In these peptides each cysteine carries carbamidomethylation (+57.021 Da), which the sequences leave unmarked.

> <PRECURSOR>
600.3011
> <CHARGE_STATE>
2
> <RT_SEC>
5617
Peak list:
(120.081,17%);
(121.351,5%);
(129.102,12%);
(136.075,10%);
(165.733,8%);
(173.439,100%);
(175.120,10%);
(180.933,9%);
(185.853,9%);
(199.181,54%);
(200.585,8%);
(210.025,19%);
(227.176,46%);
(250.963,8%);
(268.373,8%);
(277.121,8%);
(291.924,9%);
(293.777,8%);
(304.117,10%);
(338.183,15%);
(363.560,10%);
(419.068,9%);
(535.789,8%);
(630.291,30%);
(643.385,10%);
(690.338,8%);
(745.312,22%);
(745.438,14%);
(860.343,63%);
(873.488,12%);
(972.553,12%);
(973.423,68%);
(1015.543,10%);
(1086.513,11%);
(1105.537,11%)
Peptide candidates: {"ILLN(+0.98)DYEYR": "99%"}
Monoisotopic mass: 1198.5870 Da; Precursor error: +0.5 ppm; Matched intensity: 49%; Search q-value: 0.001; Protein match: Afadin- and alpha-actinin-binding protein (Ssx2ip, Q8VC66); Location: 258-266; Species: Mus musculus; Order not fixed by the main ion series: Y6-E7
Fragment annotation:
136.075  imm Y
175.120  y1
199.181  a2
227.176  b2
338.183  y2
630.291  y4
745.312  y5
860.343  y6
973.423  y7
1086.513  y8

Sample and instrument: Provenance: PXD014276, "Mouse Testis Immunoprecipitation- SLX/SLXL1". The sample analysed here came from Mus musculus. Digestion enzyme: trypsin. Which fragmentation method? HCD.